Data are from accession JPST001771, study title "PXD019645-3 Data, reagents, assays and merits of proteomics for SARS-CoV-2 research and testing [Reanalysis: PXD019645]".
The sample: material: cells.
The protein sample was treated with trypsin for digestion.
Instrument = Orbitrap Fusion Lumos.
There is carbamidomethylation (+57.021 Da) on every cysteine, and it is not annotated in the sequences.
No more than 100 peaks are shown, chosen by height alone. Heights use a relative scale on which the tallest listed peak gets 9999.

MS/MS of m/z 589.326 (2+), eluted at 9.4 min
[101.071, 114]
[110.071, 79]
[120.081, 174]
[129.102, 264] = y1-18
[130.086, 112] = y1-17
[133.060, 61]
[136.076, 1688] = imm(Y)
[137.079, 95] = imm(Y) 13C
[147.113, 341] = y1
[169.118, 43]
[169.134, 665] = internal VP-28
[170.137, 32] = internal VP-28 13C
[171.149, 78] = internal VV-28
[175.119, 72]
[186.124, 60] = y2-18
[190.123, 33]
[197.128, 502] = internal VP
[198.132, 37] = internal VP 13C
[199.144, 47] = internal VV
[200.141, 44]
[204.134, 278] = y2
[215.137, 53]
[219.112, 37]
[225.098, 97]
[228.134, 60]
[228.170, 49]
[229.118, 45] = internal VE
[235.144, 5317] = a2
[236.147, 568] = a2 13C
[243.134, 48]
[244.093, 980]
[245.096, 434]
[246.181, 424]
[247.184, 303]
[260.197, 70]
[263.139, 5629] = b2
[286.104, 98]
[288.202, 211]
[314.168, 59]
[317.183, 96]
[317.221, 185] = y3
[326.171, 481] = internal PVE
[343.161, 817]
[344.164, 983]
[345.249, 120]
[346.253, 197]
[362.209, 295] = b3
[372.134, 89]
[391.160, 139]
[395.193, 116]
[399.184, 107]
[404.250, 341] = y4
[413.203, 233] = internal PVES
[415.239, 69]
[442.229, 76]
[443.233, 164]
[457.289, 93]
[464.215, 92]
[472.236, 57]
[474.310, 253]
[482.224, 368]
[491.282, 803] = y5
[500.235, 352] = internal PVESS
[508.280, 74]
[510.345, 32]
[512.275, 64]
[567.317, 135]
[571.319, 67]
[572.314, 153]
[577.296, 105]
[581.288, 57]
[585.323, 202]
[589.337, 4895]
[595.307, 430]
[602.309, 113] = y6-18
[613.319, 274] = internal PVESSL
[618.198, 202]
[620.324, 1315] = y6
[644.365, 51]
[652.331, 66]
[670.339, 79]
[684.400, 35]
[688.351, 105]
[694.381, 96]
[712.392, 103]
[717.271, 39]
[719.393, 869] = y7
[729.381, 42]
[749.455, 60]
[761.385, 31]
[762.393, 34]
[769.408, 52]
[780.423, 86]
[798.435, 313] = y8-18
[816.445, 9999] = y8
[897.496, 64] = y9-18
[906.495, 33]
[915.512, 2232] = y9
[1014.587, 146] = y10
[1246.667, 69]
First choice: YVVPVESSLGK
P(correct): 99%
Mods: none; Theoretical neutral mass: 1176.6390 Da; Intensity explained: 70%; Backbone bonds with an ion: 10 of 10